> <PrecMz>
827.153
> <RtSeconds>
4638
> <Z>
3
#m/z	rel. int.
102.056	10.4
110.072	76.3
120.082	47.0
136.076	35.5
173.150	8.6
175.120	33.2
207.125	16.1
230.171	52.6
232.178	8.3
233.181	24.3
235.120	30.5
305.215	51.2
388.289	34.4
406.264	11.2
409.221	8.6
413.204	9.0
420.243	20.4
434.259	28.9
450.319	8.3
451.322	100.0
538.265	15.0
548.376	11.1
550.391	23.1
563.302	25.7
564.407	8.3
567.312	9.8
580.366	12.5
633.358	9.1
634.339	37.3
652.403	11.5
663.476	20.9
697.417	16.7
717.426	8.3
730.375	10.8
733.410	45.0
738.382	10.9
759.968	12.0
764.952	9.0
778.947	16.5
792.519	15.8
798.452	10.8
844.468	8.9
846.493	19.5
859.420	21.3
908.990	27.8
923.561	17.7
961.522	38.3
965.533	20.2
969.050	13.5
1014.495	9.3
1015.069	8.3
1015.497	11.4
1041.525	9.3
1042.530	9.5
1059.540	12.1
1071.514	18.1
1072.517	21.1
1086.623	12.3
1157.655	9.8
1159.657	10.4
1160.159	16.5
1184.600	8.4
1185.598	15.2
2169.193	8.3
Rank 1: [TMTpro]-EEAVIDK[TMTpro]YMELVK[TMTpro]
How sure: 0.99
Formula: C94[13C]21H190N18[15N]6O32S
Calculated monoisotopic mass: 2478.4225 Da
Share of listed intensity explained: 46%
Bond coverage: 12 of 12
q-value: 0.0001
Protein match: All-trans-retinol 13,14-reductase (Retsat, Q64FW2)
Observed mass: 2478.437 Da
Assignments: 102.056 immonium E, 136.076 immonium Y, 305.215 intact tag, 406.264 a_1, 434.259 b_1, 451.322 y_1, 550.391 y_2, 563.302 b_2, 634.339 b_3, 663.476 y_3, 697.417 b_7++, 733.410 b_4, 759.968 y_7++, 778.947 b_8++, 792.519 y_4, 844.468 b_9++, 846.493 b_5, 908.990 b_10++, 923.561 y_5, 961.522 b_6, 965.533 b_11++, 1015.069 b_12++, 1086.623 y_6

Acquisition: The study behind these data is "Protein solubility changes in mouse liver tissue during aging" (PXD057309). Organism(s): Mus musculus. Experimental condition: run type: fraction series; material: liver; fraction: 48. The digest was prepared with trypsin. Fragment spectra were generated by HCD and measured on Orbitrap Exploris 480.